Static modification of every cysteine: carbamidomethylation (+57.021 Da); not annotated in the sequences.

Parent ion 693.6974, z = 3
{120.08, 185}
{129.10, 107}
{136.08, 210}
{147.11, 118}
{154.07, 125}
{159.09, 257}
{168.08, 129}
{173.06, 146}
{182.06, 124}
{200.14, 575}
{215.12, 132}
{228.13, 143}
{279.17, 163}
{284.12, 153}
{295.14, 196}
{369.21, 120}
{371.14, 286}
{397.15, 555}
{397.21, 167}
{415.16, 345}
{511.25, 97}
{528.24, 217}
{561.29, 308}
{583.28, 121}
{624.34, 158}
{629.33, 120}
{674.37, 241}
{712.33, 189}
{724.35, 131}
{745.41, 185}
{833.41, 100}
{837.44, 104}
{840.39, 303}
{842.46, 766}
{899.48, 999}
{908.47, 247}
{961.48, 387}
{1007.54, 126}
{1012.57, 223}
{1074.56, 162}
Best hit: NLPEGLWEQIGPALGDIEK (prob. 0.99)
PTMs: none
Molecular formula: C94H147N23O30
Calculated mass: 2078.0684 Da
Precursor error: +0.9 ppm
Backbone bonds with an ion: 10 of 18
Peak annotations: y1-H2O at 129.10; y1 at 147.11; imm W at 159.09; internal GD at 173.06; a2 at 200.14; b2 at 228.13; internal PEG at 284.12; internal LPEG at 397.21; b5 at 511.25; y5 at 561.29; internal PEGLW at 583.28; b6 at 624.34; y6 at 674.37; internal PEGLWE at 712.33; y7 at 745.41; y8 at 842.46; y9 at 899.48; y10 at 1012.57

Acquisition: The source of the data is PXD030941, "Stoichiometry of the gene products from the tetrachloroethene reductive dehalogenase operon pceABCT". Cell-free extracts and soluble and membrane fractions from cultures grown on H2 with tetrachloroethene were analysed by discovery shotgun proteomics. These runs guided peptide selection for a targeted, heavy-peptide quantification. For digestion, trypsin was used. Mass spectrometer used: Orbitrap Exploris 480.